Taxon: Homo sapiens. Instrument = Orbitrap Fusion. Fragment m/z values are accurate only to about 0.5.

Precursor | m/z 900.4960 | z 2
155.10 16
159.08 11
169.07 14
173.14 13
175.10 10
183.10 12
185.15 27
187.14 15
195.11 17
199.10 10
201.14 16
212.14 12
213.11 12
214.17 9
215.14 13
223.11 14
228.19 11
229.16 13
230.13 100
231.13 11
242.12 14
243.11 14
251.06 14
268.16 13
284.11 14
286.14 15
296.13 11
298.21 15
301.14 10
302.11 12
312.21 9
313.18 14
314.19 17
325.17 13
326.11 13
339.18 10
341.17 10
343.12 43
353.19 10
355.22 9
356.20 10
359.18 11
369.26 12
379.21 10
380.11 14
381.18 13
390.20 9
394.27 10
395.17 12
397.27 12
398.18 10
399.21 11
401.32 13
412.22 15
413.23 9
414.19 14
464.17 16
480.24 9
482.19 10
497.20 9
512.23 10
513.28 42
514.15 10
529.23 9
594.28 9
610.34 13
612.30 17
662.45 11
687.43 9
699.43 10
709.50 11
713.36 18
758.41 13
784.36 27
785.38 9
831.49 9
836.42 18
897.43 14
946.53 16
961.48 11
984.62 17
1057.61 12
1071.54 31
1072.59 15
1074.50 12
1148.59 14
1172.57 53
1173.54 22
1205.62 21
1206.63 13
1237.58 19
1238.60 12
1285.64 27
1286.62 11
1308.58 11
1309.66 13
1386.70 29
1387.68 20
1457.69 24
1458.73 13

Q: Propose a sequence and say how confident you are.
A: TQLATLTSSLATVTQEK(+8.01) - very high, 99%

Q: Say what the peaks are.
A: y1 (155.10) | y2 (284.11) | y3 (412.22) | y4 (513.28) | y5 (612.30) | y6 (713.36) | y7 (784.36) | y8 (897.43) | y9 (984.62) | y10 (1071.54) | y11 (1172.57) | y12 (1285.64) | y13 (1386.70) | y14 (1457.69) | b2 (230.13) | b3 (343.12) | b4 (414.19) | y3-NH3 (395.17) | y5-H2O (594.28) | b2-H2O (212.14) | b2-NH3 (213.11) | b3-H2O (325.17) | b5-H2O (497.20) | b6-H2O (610.34) | y4 iso1 (514.15) | y7 iso1 (785.38) | y10 iso1 (1072.59) | y11 iso1 (1173.54) | y12 iso1 (1286.62) | y13 iso1 (1387.68) | y14 iso1 (1458.73)

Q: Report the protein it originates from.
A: GRIP and coiled-coil domain-containing protein 1 (GCC1, Q96CN9), residues 163 to 179.